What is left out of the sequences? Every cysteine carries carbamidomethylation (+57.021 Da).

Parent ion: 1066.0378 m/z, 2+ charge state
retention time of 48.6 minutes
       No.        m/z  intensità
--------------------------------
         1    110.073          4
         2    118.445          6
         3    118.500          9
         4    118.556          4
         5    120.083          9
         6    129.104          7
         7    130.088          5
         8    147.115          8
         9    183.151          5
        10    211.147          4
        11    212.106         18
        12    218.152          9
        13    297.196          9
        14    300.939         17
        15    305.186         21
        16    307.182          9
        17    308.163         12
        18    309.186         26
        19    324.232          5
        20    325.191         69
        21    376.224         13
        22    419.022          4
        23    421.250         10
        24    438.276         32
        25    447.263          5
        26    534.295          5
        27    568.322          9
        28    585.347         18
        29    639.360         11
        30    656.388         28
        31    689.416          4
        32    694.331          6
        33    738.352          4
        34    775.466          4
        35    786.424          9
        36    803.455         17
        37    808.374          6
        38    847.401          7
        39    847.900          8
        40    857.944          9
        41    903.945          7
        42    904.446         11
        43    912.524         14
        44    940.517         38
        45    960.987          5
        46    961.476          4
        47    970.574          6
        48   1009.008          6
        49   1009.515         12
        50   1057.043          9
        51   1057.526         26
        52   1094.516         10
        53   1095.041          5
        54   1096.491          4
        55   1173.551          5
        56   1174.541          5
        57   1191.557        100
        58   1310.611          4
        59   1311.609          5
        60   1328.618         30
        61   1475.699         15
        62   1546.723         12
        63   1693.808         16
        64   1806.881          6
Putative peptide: NPIIFAFHPSAQNCSAASAK
P(correct): 99%
Precursor mass error: +13.8 ppm
Intensity explained: 86%
Bonds covered: 16 of 19
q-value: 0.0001
Protein: Aldehyde-alcohol dehydrogenase (adhE, A0AAW9JXB7)
Residues: 145-164
Protein's organism: Carnobacterium maltaromaticum
Observed mass: 2130.061 Da
Residues whose order the peaks leave open: P9-Q12
Assignments:
  147.115 y1 +K
  218.152 y2 +A
  305.186 y3 +S
  376.224 y4 +A
  447.263 y5 +A
  534.295 y6 +S
  694.331 y7 +C
  808.374 y8 +N
  1191.557 y12
  1328.618 y13 +H
  1475.699 y14 +F
  738.352 y14²⁺
  1546.723 y15 +A
  1693.808 y16 +F
  847.401 y16²⁺
  1806.881 y17 +I
  903.945 y17²⁺
  1009.008 y19²⁺ +PI
  212.106 b2 +NP
  325.191 b3 +I
  438.276 b4 +I
  585.347 b5 +F
  656.388 b6 +A
  803.455 b7 +F
  940.517 b8 +H
  129.104 y1-H2O
  130.088 y1-NH3
  1173.551 y12-H2O
  1174.541 y12-NH3
  1310.611 y13-H2O
  307.182 b3-H2O
  308.163 b3-NH3
  421.250 b4-NH3
  568.322 b5-NH3
  639.360 b6-NH3
  786.424 b7-NH3
  297.196 a3
  775.466 a7
  912.524 a8
  1057.526 precursor-NH3²⁺
  183.151 int(PI-CO)
  211.147 int(PI)
  324.232 int(PII)
  689.416 int(PIIFAF)
  110.073 immonium H
  120.083 immonium F
  847.900 y16²⁺ 13C
  904.446 y17²⁺ 13C
  1009.515 y19²⁺ 13C
  1311.609 y13-H2O 13C

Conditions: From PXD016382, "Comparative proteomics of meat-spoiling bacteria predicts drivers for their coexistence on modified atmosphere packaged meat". Sample details: material: bacterial cells; medium: meat simulation medium; time: exponential growth phase. Proteolytic enzyme: trypsin. Fragmentation by HCD; spectra measured on Q Exactive HF-X.